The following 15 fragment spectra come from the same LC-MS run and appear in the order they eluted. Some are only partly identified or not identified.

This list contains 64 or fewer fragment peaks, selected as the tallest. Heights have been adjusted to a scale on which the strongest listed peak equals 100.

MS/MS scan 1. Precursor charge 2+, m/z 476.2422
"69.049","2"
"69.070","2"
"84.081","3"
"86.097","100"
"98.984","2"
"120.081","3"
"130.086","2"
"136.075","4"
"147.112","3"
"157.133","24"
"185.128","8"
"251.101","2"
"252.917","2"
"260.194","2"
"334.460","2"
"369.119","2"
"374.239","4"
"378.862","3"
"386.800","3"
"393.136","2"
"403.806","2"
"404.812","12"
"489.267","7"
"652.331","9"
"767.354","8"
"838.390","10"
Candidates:
1. IADYN[+0.9840]NIK (probable)
Formula: C42H66N10O15 | Precursor error: -1.1 ppm | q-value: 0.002
Ions assigned: 84.081 immonium K-NH3; 86.097 immonium L/I; 130.086 y(1)-NH3; 136.075 immonium Y; 147.112 y(1); 157.133 a(2); 185.128 b(2); 260.194 y(2); 374.239 y(3); 393.136 internal YN[+0.9840]N; 489.267 y(4); 652.331 y(5); 767.354 y(6); 838.390 y(7)

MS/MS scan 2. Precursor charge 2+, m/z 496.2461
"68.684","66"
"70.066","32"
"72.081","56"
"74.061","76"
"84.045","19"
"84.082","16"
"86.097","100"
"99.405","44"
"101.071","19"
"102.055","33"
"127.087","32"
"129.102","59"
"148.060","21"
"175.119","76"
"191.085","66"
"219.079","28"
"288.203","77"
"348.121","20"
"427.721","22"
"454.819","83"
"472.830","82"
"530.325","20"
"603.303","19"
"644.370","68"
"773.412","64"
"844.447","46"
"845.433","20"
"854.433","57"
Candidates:
1. M[+15.9949]AENLELR (confident)
Formula: C40H70N12O15S | Precursor error: -2.8 ppm | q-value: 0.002
Ions assigned: 84.045 immonium E-H2O; 86.097 immonium L/I; 102.055 immonium E; 175.119 y(1); 191.085 a(2); 219.079 b(2); 288.203 y(2); 348.121 b(3); 530.325 y(4); 644.370 y(5); 773.412 y(6); 844.447 y(7)

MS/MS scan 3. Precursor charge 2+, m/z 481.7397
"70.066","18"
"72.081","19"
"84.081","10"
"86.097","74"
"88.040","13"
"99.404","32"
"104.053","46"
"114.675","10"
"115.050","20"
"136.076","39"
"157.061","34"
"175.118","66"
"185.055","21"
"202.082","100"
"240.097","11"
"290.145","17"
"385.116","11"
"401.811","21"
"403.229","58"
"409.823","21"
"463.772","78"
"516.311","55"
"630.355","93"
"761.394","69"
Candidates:
1. SNMNLIDR (confident)
Formula: C38H67N13O14S | Precursor error: -0.3 ppm | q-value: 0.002
Ions assigned: 86.097 immonium L/I; 88.040 immonium D; 104.053 immonium M; 175.118 y(1); 185.055 b(2)-NH3; 202.082 b(2); 290.145 y(2); 403.229 y(3); 516.311 y(4); 630.355 y(5); 761.394 y(6)

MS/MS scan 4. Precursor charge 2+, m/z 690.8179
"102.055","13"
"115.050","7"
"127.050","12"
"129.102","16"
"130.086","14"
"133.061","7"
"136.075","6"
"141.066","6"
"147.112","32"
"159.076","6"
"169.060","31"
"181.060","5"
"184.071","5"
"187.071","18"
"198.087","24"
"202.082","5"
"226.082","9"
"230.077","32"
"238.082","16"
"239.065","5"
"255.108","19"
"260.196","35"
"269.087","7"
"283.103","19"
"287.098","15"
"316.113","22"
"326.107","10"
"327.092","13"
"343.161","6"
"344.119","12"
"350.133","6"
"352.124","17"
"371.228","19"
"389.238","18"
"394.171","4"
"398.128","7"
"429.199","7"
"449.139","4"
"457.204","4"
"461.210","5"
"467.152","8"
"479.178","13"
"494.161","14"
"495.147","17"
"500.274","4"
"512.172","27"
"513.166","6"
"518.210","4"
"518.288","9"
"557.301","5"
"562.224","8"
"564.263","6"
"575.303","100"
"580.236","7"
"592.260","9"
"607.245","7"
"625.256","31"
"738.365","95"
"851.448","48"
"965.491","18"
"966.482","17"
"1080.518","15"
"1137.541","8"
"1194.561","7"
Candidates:
1. EGGGN[+0.9840]NLYGEELK (likely)
2. EGGGNN[+0.9840]LYGEELK (unlikely)
Ions assigned (best match): 102.055 a(1); 115.050 internal GG; 129.102 y(1)-H2O; 130.086 y(1)-NH3; 136.075 immonium Y; 147.112 y(1); 159.076 a(2); 169.060 b(2)-H2O; 187.071 b(2); 202.082 internal N[+0.9840]N-CO; 226.082 b(3)-H2O; 230.077 internal N[+0.9840]N; 260.196 y(2); 283.103 b(4)-H2O; 287.098 internal GN[+0.9840]N; 316.113 internal GEE; 343.161 internal N[+0.9840]NL; 344.119 internal GGN[+0.9840]N; 350.133 internal YGE; 371.228 y(3)-H2O; 389.238 y(3); 398.128 b(5)-H2O; 429.199 internal GEEL; 479.178 internal YGEE; 500.274 y(4)-H2O; 512.172 b(6)-H2O; 575.303 y(5); 625.256 b(7)-H2O; 738.365 y(6); 851.448 y(7); 965.491 y(8); 1080.518 y(9); 1137.541 y(10); 1194.561 y(11)

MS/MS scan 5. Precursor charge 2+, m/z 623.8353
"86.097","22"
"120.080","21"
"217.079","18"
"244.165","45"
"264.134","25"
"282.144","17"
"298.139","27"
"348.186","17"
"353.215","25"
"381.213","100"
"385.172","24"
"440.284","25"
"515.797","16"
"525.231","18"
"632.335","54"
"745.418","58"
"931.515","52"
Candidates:
1. DTVSVIGGVAGGSK (probable)
Formula: C52H91N15O20 | Precursor error: -0.3 ppm | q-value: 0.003
Ions assigned: 86.097 immonium L/I; 217.079 b(2); 298.139 b(3)-H2O; 348.186 y(4); 385.172 b(4)-H2O; 515.797 y(12)^2+; 632.335 y(8); 745.418 y(9); 931.515 y(11)

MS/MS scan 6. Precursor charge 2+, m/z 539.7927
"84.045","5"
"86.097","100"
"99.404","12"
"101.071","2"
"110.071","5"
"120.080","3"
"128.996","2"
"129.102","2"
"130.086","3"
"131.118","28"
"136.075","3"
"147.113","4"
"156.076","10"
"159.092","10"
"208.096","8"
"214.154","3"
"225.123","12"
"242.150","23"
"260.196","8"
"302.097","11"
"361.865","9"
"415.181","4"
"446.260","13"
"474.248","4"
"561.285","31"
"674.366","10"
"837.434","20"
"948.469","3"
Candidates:
1. LQYIN[+0.9840]GEIK (confident)
Formula: C49H79N11O16 | Precursor error: +0.2 ppm | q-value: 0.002
Ions assigned: 84.045 immonium E-H2O; 86.097 immonium L/I; 101.071 immonium Q; 129.102 y(1)-H2O; 130.086 y(1)-NH3; 136.075 immonium Y; 147.113 y(1); 214.154 a(2); 225.123 b(2)-NH3; 242.150 b(2); 260.196 y(2); 302.097 internal N[+0.9840]GE; 415.181 internal IN[+0.9840]GE; 446.260 y(4); 474.248 y(8)-H2O^2+; 561.285 y(5); 674.366 y(6); 837.434 y(7); 948.469 y(8)-NH3

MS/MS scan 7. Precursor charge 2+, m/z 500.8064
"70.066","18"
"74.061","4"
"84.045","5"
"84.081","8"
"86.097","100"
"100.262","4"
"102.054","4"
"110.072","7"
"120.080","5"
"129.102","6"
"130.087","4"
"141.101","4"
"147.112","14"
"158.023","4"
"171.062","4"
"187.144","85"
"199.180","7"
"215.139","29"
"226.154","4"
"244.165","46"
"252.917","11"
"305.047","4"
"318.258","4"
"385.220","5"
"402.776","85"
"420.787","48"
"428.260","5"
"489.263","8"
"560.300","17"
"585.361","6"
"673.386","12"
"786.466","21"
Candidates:
1. TILLAN[+0.9840]NIK (possible)
2. TILLANN[+0.9840]IK (unlikely)
Ions assigned (best match): 74.061 a(1); 84.081 immonium K-NH3; 86.097 immonium L/I; 129.102 y(1)-H2O; 130.087 y(1)-NH3; 147.112 y(1); 187.144 a(2); 215.139 b(2); 385.220 y(7)-NH3^2+; 489.263 y(4); 560.300 y(5); 673.386 y(6); 786.466 y(7)

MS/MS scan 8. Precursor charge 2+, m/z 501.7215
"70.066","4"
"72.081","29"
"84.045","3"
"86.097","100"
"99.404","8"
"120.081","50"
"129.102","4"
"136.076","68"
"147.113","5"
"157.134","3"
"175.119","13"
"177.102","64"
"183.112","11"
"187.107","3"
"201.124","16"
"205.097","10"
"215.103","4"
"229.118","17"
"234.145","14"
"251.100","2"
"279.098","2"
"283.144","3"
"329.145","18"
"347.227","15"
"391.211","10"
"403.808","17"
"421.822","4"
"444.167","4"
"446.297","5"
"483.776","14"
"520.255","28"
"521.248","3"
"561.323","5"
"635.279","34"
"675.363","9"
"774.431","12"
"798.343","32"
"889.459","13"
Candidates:
1. GFYDECLR (confident)
Formula: C44H63N11O14S | Precursor error: +0.8 ppm | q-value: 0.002
Ions assigned: 84.045 immonium E-H2O; 86.097 immonium L/I; 120.081 immonium F; 136.076 immonium Y; 175.119 y(1); 177.102 a(2); 205.097 b(2); 251.100 internal YD-CO; 279.098 internal YD; 391.211 y(3); 520.255 y(4); 635.279 y(5); 798.343 y(6)

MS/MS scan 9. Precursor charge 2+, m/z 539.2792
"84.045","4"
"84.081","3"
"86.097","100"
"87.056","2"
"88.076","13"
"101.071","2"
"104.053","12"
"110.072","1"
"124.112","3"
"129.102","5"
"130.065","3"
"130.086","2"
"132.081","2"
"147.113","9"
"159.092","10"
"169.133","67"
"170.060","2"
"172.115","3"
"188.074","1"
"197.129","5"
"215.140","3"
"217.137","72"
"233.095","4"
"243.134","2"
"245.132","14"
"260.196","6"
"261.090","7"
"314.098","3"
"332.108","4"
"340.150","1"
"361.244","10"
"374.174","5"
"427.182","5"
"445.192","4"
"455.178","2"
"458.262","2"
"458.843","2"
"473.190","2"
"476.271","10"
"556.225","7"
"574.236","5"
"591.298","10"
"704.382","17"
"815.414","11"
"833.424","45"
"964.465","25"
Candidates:
1. IMELDDTLK (confident)
Formula: C46H80N10O17S | Precursor error: +1.4 ppm | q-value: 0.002
Ions assigned: 84.045 immonium E-H2O; 84.081 immonium K-NH3; 86.097 immonium L/I; 104.053 immonium M; 129.102 y(1)-H2O; 130.086 y(1)-NH3; 147.113 y(1); 197.129 internal TL-H2O; 215.140 internal TL; 217.137 a(2); 233.095 internal ME-CO; 243.134 internal EL; 245.132 b(2); 260.196 y(2); 261.090 internal ME; 314.098 internal DDT-H2O; 332.108 internal DDT; 361.244 y(3); 374.174 b(3); 445.192 internal LDDT; 458.262 y(4)-H2O; 473.190 internal ELDD; 476.271 y(4); 591.298 y(5); 704.382 y(6); 815.414 y(7)-H2O; 833.424 y(7); 964.465 y(8)

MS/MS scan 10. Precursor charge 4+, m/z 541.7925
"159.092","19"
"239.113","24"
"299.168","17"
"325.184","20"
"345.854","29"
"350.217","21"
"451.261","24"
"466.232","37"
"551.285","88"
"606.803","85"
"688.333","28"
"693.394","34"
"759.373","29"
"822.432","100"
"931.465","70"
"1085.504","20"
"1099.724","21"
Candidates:
1. IVHTIEEIQGLTAAHEQFK (probable)
Formula: C97H154N26O30 | Precursor error: +3.9 ppm | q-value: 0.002
Ions assigned: 239.113 internal HT; 299.168 internal IQG; 350.217 b(3); 451.261 b(4); 466.232 y(8)^2+; 551.285 y(4); 606.803 y(11)-NH3^2+; 688.333 y(5); 693.394 b(6); 759.373 y(6); 822.432 b(7); 931.465 y(8)

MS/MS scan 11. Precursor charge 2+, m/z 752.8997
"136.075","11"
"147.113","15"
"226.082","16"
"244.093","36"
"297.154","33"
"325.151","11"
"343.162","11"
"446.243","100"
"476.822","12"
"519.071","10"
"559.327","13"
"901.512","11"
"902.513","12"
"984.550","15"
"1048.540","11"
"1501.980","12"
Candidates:
1. ENVIM[+15.9949]TQILPCVK via the M+1 peak (confident)
Formula: C65H114N16O20S2 | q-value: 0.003
Ions assigned: 147.113 y(1); 226.082 b(2)-H2O; 244.093 b(2); 325.151 b(3)-H2O; 343.162 b(3); 446.243 y(4); 559.327 y(5); 901.512 y(8); 902.513 y(8) isotope; 984.550 y(9)-CH4SO

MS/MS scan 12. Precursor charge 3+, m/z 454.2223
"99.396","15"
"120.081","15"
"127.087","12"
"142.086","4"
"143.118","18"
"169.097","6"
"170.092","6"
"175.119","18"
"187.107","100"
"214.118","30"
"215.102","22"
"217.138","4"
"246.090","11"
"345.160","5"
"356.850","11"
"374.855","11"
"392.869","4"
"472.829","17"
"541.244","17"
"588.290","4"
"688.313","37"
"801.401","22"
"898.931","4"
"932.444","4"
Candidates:
1. DVVNMLFNHDR via the M+1 peak (confident)
Formula: C58H90N18O18S | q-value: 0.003
Ions assigned: 120.081 immonium F; 175.119 y(1); 187.107 a(2); 214.118 internal VN; 215.102 b(2); 246.090 internal NM; 345.160 internal VNM; 541.244 y(4); 688.313 y(5); 801.401 y(6); 932.444 y(7)

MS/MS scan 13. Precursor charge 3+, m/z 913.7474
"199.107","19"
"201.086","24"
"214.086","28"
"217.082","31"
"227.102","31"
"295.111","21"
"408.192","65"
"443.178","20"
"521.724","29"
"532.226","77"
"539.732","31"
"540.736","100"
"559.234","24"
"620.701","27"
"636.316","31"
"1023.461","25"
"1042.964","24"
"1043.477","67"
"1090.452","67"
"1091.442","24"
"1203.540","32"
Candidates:
1. FM[+15.9949]LLNEQTEEN[+0.9840]GLIDGKEEPESEA (unlikely)
2. FM[+15.9949]LLN[+0.9840]EQTEENGLIDGKEEPESEA (unlikely)
3. FM[+15.9949]LLNEQTEENGLIDGKEEPESEA via the M+1 peak (unlikely)
Ions assigned (best match): 201.086 y(2)-H2O; 295.111 b(2); 408.192 b(3); 443.178 internal EPES; 532.226 y(5); 1090.452 y(10); 1203.540 y(11)

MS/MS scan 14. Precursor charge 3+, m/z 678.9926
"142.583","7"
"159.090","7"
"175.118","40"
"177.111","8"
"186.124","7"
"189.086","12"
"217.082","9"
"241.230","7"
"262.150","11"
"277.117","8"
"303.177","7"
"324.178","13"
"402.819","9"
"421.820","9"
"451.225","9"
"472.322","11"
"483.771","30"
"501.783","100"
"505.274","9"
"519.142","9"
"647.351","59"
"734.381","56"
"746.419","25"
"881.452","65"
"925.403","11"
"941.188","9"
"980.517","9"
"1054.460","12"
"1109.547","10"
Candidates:
1. SEGKDNFFEVFSPVFER via the M+1 peak (confident)
Formula: C94H132N22O29 | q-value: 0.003
Ions assigned: 175.118 y(1); 186.124 internal GK; 189.086 a(2); 217.082 b(2); 277.117 internal FE; 324.178 y(5)^2+; 451.225 y(3); 647.351 y(5); 734.381 y(6); 881.452 y(7); 925.403 b(8); 980.517 y(8)

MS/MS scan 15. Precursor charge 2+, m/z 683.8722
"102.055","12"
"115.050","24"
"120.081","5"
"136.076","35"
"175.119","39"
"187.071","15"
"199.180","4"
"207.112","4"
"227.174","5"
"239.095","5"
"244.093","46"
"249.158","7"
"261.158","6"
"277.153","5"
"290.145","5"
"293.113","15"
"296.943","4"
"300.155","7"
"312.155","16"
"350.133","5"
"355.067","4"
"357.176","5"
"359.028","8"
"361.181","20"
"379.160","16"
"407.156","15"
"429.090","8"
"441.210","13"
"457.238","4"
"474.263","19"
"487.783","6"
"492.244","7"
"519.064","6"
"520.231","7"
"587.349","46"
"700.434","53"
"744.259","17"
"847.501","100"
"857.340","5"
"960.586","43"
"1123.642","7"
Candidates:
1. GGEYLFILLADR (likely)
Ions assigned: 102.055 immonium E; 115.050 b(2); 120.081 immonium F; 136.076 immonium Y; 175.119 y(1); 187.071 internal GE; 199.180 internal IL-CO; 227.174 internal IL; 244.093 b(3); 249.158 internal YL-CO; 261.158 internal LF; 277.153 internal YL; 290.145 y(2); 293.113 internal EY; 300.155 internal LAD; 350.133 internal GEY; 361.181 y(3); 379.160 a(4); 407.156 b(4); 457.238 y(4)-NH3; 474.263 y(4); 587.349 y(5); 700.434 y(6); 847.501 y(7); 960.586 y(8); 1123.642 y(9)

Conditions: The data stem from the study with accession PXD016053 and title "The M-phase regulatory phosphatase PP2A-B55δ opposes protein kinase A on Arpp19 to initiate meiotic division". Species of origin: Xenopus laevis. Digestion: trypsin. Analysis was carried out on Q Exactive Plus.